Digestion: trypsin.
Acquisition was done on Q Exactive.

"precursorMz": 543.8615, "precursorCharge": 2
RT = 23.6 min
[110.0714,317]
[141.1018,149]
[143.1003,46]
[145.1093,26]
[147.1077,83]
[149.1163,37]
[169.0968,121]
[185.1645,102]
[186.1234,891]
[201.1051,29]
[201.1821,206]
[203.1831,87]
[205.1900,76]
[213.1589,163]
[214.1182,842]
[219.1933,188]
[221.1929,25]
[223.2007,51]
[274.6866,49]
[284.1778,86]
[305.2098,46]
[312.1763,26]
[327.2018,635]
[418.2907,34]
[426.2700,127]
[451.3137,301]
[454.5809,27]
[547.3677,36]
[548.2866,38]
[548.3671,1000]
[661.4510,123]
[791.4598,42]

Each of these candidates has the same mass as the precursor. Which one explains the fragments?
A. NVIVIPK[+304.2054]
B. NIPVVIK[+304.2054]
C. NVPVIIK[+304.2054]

Pick A, NVIVIPK[+304.2054]. Matching the b and y ions to the spectrum gives 6 for A, 1 for B and 2 for C.

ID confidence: probable
Fragment assignments: int(VI-CO) (185.16) | a2 (186.12) | int(VI) (213.16) | b2 (214.12) | cleaved tag (305.21) | b3 (327.20) | b4 (426.27) | y1 (451.31) | y2 (548.37) | y3 (661.45)